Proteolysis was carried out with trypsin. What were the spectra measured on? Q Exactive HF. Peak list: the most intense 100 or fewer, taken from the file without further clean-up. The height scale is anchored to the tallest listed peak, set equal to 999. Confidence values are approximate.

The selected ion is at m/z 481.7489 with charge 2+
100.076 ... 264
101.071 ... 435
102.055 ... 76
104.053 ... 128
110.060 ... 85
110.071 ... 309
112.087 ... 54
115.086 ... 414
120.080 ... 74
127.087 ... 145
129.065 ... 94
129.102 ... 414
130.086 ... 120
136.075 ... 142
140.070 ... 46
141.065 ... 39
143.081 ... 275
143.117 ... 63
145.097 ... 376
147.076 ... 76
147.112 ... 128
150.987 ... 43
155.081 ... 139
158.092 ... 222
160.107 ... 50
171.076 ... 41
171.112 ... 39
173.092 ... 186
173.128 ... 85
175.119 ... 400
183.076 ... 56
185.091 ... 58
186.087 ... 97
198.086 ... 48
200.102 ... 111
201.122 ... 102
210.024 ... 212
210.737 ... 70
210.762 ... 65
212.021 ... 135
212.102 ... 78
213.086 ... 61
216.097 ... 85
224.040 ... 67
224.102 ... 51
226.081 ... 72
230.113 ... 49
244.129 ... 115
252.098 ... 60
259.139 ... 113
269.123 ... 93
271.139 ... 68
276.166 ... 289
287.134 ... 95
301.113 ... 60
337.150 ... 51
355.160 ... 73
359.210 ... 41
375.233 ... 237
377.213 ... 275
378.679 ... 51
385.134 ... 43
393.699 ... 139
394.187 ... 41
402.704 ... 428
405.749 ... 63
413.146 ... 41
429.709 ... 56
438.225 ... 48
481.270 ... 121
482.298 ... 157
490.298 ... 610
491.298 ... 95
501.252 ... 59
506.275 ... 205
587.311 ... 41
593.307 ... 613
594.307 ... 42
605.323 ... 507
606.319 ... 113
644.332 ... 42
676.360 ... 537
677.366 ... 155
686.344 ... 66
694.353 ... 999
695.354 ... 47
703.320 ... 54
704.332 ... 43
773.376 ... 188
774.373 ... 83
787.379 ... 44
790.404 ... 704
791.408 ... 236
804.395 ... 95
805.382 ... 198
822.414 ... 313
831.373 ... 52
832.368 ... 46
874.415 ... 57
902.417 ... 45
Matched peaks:
175.12: y1
276.17: y2
377.21: y3
490.30: y4
605.32: y5
676.36: y6
790.40: y7
173.09: b2
287.13: b3
158.09: y1-NH3
587.31: y5-H2O
773.38: y7-NH3
155.08: b2-H2O
269.12: b3-H2O
145.10: a2
259.14: a3
301.11: internal NAD
112.09: imm. R-NH3
491.30: y4 isotope
677.37: y6 isotope
774.37: y7-NH3 isotope
791.41: y7 isotope
Top hit: ATNADLTTR (99%)
Formula: C38H67N13O16
Calculated monoisotopic mass: 961.4829 Da
Precursor mass error: +0.4 ppm
Intensity explained: 35%
Bond coverage: 7 of 8
Specificity: one end was not made by the enzyme
Residues whose order the peaks leave open: A1-T2